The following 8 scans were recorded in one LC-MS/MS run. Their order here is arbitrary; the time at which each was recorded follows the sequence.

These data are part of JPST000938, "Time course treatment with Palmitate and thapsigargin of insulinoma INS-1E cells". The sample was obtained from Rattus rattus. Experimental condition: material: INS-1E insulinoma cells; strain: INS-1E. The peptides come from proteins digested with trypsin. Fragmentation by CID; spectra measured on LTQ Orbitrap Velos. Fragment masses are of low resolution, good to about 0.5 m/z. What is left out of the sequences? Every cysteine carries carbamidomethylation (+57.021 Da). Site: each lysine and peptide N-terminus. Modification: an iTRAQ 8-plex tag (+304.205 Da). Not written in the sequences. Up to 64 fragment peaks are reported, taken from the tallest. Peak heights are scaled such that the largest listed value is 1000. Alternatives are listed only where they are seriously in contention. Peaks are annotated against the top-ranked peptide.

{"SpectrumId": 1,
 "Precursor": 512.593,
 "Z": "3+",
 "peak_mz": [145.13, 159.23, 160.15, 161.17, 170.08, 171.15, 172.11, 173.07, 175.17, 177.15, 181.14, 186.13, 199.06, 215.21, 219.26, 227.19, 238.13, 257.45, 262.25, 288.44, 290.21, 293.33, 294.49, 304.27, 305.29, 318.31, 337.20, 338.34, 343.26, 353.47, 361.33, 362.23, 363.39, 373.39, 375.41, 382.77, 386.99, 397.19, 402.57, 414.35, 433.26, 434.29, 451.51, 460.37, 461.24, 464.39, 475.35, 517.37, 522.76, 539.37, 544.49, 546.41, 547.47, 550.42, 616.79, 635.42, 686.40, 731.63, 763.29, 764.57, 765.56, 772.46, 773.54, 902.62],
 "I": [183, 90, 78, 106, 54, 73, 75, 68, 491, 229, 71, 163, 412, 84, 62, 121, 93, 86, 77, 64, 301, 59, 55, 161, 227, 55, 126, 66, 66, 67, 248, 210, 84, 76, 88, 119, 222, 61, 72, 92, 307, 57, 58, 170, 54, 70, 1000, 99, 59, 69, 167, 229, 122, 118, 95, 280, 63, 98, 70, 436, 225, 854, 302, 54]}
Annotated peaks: y1 = 175.17; y2 = 304.27; b4^2+ = 382.77; y6^2+ = 386.99; y3 = 433.26; y3 isotope = 434.29; y7^2+ = 451.51; b2 = 475.35; y4 = 546.41; b8^2+ = 616.79; b3 = 635.42; b4 = 764.57; b4 isotope = 765.56; y6 = 772.46; y6 isotope = 773.54
Match: GLCEPELEER
Posterior probability: 0.99
Elution time: 36.6 minutes

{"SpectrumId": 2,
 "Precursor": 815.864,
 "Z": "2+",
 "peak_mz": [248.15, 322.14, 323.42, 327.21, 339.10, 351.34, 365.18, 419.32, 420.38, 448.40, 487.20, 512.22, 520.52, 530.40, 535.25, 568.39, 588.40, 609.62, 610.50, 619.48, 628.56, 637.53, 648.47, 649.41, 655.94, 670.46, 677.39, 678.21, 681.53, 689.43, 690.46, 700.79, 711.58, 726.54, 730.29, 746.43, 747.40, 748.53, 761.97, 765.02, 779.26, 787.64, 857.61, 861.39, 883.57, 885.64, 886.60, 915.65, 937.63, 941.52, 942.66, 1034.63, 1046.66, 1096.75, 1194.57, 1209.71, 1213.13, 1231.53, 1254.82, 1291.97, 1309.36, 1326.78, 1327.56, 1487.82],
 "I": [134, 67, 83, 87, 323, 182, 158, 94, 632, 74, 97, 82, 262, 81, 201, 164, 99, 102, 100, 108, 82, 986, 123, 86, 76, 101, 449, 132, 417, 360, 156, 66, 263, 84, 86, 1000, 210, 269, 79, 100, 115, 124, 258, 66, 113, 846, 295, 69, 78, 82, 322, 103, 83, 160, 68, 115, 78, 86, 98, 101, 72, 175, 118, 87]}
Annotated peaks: y2-NH3 = 322.14; y2 = 339.10; b1 = 420.38; a2 = 520.52; b2-H2O = 530.40; y4 = 535.25; b3 = 677.39; b3 isotope = 678.21; y6 = 689.43; y6 isotope = 690.46; y7 = 746.43; y7 isotope = 747.40; b4 = 748.53; a5 = 857.61; y8 = 883.57; b5 = 885.64; b5 isotope = 886.60; b6 = 942.66; b8 = 1096.75; y11-NH3 = 1194.57
Match: DQEAHGPGPVCC
Posterior probability: 0.99
Elution time: 14.1 minutes

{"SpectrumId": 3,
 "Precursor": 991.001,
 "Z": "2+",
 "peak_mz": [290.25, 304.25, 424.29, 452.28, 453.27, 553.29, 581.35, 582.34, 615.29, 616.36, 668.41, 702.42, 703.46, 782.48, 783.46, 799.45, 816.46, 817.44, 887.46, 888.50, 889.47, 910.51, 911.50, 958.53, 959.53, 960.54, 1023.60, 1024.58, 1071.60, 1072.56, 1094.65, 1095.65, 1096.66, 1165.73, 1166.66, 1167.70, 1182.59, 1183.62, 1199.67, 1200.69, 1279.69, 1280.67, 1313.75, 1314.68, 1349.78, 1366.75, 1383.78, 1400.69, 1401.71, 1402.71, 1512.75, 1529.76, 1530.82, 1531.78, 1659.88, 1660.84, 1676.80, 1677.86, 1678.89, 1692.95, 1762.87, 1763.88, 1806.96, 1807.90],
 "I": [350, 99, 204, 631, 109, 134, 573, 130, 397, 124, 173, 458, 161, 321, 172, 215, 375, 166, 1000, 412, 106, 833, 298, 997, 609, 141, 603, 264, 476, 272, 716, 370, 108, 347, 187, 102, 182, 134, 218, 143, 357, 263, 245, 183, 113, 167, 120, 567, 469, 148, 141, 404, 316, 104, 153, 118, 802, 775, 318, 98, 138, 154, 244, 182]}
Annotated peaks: y2 = 290.25; a1 = 424.29; b1 = 452.28; b1 isotope = 453.27; a2 = 553.29; b2 = 581.35; b2 isotope = 582.34; y5 = 615.29; y5 isotope = 616.36; b3 = 668.41; y6 = 702.42; y6 isotope = 703.46; b4 = 782.48; b4 isotope = 783.46; y7-NH3 = 799.45; y7 = 816.46; y7 isotope = 817.44; y8 = 887.46; y8 isotope = 888.50; b5 = 910.51; b5 isotope = 911.50; y9 = 958.53; y9 isotope = 959.53; b6 = 1023.60; b6 isotope = 1024.58; y10 = 1071.60; y10 isotope = 1072.56; b7 = 1094.65; b7 isotope = 1095.65; b8 = 1165.73; b8 isotope = 1166.66; y11-NH3 = 1182.59; y11-NH3 isotope = 1183.62; y11 = 1199.67; y11 isotope = 1200.69; b9 = 1279.69; b9 isotope = 1280.67; y12 = 1313.75; y12 isotope = 1314.68; b10-NH3 = 1349.78; b10 = 1366.75; y13-NH3 = 1383.78; y13 = 1400.69; y13 isotope = 1401.71; y14-NH3 = 1512.75; y14 = 1529.76; y14 isotope = 1530.82; b14 = 1806.96; b14 isotope = 1807.90
Match: FESNQLAANSPVEDR
Posterior probability: 0.99
Elution time: 41.3 minutes

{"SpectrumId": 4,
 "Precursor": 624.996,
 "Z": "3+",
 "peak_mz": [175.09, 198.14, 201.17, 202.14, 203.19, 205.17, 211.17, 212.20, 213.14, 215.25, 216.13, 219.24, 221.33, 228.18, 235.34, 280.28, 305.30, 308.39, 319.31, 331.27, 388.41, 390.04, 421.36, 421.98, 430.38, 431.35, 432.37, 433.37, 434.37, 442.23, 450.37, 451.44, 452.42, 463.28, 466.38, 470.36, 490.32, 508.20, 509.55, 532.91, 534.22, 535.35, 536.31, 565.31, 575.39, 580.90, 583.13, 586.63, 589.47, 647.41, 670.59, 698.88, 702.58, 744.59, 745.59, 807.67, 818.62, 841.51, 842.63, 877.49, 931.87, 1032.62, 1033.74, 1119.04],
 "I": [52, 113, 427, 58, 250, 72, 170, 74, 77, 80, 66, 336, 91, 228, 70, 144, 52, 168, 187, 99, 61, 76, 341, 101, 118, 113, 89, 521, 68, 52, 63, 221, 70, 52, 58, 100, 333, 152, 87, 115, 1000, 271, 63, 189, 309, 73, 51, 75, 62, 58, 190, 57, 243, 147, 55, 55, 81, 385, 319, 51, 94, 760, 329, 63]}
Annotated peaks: y1 = 175.09; y3^2+ = 219.24; y7^2+ = 421.36; b1 = 433.37; b1 isotope = 434.37; b2 = 490.32; y4 = 534.22; y4 isotope = 535.35; b8^2+ = 565.31; a3 = 575.39; y10^2+ = 586.63; y5 = 647.41; b10^2+ = 670.59; b4 = 702.58; y6 = 744.59; y6 isotope = 745.59; y7 = 841.51; b7 = 1032.62; b7 isotope = 1033.74
Match: QGIVQSDPPIPM(+15.99)DR
Posterior probability: 0.99
Elution time: 38.1 minutes

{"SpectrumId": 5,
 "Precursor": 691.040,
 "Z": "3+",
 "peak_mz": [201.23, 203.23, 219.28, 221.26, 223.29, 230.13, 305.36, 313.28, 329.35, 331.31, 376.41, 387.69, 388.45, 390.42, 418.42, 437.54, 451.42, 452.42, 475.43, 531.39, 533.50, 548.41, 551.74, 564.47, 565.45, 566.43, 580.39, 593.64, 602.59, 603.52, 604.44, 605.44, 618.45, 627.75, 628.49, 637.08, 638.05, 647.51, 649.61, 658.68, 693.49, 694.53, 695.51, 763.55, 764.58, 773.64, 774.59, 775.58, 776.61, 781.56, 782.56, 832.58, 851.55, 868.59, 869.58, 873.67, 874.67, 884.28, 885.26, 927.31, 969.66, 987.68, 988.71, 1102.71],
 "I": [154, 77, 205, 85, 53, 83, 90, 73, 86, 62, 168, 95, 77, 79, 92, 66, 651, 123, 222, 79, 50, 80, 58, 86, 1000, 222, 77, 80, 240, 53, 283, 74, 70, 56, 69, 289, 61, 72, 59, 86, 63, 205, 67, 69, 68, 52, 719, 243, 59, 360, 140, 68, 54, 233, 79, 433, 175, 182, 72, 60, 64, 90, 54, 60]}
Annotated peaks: b1 = 376.41; y1 = 451.42; y1 isotope = 452.42; b2 = 475.43; y2-NH3 = 548.41; y2 = 565.45; y2 isotope = 566.43; b9^2+ = 602.59; b3 = 604.44; b3 isotope = 605.44; b10-H2O^2+ = 637.08; a4 = 647.51; y9^2+ = 649.61; y3 = 694.53; y3 isotope = 695.51; y4-H2O = 763.55; b5 = 774.59; b5 isotope = 775.58; y4 = 781.56; y4 isotope = 782.56; y5-NH3 = 851.55; y5 = 868.59; y5 isotope = 869.58; b6 = 873.67; b6 isotope = 874.67; b7 = 987.68; b7 isotope = 988.71; b8 = 1102.71
Match: AVEAVVNDTSSENK
Posterior probability: 0.99
Elution time: 42.4 minutes

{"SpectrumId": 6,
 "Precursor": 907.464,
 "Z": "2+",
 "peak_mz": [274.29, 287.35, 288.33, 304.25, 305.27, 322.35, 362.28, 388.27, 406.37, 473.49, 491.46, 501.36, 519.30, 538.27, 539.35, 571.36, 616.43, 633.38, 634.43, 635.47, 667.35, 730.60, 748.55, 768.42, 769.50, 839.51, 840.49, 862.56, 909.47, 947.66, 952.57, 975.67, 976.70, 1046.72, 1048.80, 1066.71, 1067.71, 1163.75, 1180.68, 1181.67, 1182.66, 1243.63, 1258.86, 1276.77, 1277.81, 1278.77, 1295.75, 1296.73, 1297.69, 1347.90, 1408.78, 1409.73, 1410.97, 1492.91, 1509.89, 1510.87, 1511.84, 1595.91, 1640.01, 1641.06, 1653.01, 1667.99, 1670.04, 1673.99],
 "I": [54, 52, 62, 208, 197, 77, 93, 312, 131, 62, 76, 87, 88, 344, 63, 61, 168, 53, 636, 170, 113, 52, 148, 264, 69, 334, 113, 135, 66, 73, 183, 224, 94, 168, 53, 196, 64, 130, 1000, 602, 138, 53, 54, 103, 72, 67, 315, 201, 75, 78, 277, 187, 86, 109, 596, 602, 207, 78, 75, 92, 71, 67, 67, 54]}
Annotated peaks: y2-NH3 = 287.35; y2 = 304.25; b1 = 406.37; a2 = 491.46; b2-H2O = 501.36; b2 = 519.30; y4 = 538.27; y4 isotope = 539.35; b3-H2O = 616.43; b3 = 634.43; b3 isotope = 635.47; y5 = 667.35; b4-H2O = 730.60; b4 = 748.55; y6 = 768.42; y6 isotope = 769.50; y7 = 839.51; y7 isotope = 840.49; b5 = 862.56; a6 = 947.66; y8 = 952.57; b6 = 975.67; b6 isotope = 976.70; b7 = 1046.72; y9 = 1066.71; y9 isotope = 1067.71; y10 = 1180.68; y10 isotope = 1181.67; b9-H2O = 1258.86; b9 = 1276.77; y11 = 1295.75; y11 isotope = 1296.73; b10 = 1347.90; y12 = 1408.78; y12 isotope = 1409.73; b11-H2O = 1492.91; b11 = 1510.87; b11 isotope = 1511.84; b12 = 1640.01; b12 isotope = 1641.06
Match: TLDNNLATEAYER
Posterior probability: 0.99
Elution time: 41.7 minutes

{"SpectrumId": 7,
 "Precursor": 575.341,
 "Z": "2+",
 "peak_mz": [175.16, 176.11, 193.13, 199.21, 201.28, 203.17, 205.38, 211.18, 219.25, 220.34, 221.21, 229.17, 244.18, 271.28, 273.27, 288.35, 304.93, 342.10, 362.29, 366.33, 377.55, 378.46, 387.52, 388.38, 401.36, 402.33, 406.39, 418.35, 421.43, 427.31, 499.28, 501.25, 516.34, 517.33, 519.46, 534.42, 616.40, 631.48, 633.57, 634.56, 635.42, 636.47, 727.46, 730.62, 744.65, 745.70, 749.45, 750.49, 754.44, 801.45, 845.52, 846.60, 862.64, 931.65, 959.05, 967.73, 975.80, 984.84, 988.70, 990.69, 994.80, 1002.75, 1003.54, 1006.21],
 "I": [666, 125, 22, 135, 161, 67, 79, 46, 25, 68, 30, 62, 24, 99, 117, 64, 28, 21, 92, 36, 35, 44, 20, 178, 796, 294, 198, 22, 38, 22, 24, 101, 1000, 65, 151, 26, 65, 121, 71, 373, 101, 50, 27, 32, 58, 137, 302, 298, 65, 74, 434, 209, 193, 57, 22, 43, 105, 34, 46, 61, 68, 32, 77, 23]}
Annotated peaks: y1 = 175.16; y2-NH3 = 271.28; y2 = 288.35; a1 = 378.46; y3 = 401.36; y3 isotope = 402.33; b1 = 406.39; b2-H2O = 501.25; y4 = 516.34; y4 isotope = 517.33; b2 = 519.46; b3-H2O = 616.40; y5 = 631.48; b3 = 634.56; b3 isotope = 635.42; y6-NH3 = 727.46; y6 = 744.65; b4 = 749.45; b5 = 862.64; b6 = 975.80
Match: TIDDLLR
Posterior probability: 0.99
Elution time: 47.8 minutes

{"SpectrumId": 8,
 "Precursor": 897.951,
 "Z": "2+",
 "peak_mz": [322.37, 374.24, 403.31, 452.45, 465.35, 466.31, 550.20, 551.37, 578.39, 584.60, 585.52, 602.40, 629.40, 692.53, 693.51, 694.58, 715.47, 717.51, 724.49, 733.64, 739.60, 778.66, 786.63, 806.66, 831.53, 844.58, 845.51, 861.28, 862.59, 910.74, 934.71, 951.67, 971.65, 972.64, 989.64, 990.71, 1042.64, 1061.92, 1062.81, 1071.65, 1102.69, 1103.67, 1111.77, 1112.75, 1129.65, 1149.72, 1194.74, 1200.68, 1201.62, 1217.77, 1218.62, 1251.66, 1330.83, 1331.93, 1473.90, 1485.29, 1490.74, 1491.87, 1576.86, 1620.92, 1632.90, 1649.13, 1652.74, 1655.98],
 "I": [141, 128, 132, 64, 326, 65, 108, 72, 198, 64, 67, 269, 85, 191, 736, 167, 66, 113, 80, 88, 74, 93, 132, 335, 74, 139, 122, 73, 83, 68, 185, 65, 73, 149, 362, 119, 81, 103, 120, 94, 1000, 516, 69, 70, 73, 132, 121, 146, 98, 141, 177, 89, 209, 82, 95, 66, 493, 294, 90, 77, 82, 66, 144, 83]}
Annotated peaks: y3 = 403.31; b1 = 465.35; b1 isotope = 466.31; b2 = 578.39; y5-NH3 = 629.40; b3 = 693.51; b3 isotope = 694.58; y6-H2O = 715.47; y6 = 733.64; a4 = 778.66; b4 = 806.66; y7-NH3 = 844.58; b5 = 934.71; y8-H2O = 971.65; y8-NH3 = 972.64; y8 = 989.64; y8 isotope = 990.71; b6 = 1062.81; y9 = 1102.69; y9 isotope = 1103.67; b7 = 1149.72; y10-NH3 = 1200.68; y10-NH3 isotope = 1201.62; y10 = 1217.77; y11 = 1330.83; y11 isotope = 1331.93; b10-H2O = 1473.90; b11 = 1620.92
Match: CIDIQQSNEVER
Posterior probability: 0.99
Elution time: 34.3 minutes